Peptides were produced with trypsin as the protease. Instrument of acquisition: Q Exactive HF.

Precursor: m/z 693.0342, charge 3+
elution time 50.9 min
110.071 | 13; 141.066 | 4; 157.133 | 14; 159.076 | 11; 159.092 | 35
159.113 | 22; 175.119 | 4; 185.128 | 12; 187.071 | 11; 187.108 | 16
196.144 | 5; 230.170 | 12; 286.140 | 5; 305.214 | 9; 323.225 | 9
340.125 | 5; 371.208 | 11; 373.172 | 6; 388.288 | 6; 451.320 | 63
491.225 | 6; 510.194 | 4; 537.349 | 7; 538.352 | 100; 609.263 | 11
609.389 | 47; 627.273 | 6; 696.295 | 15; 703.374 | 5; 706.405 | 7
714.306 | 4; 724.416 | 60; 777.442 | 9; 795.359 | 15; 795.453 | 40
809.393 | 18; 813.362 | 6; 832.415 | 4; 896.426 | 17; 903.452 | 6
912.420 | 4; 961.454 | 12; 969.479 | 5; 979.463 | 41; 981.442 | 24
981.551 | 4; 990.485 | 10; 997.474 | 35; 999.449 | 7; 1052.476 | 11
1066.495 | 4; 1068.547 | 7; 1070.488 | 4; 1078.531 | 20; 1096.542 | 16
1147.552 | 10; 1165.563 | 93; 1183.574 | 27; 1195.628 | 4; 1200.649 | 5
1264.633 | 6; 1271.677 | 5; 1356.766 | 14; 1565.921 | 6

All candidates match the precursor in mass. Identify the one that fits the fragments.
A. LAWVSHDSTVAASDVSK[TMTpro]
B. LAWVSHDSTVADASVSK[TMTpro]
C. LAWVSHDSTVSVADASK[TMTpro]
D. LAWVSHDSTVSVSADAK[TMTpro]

The answer is C. Tally of matched b and y ions: 9 for A, 9 for B, 13 for C and 10 for D.

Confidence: high
Ions assigned: 110.071 [imm H] | 141.066 [internal-AS-H2O] | 157.133 [a2] | 159.076 [internal-AS] | 159.092 [imm W] | 159.113 [internal-VS-CO] | 185.128 [b2] | 187.071 [internal-AD] | 187.108 [internal-VS] | 286.140 [internal-VAD] | 305.214 [cleaved tag] | 340.125 [internal-SHD] | 371.208 [b3] | 373.172 [internal-SVAD] | 451.320 [y1] | 538.352 [y2] | 609.389 [y3] | 706.405 [y4-H2O] | 724.416 [y4] | 777.442 [y5-H2O] | 795.453 [y5] | 809.393 [b7] | 896.426 [b8] | 969.479 [a9] | 979.463 [b9-H2O] | 981.551 [y7] | 997.474 [b9] | 1068.547 [a10] | 1078.531 [b10-H2O] | 1096.542 [b10] | 1165.563 [b11-H2O] | 1183.574 [b11] | 1264.633 [b12-H2O]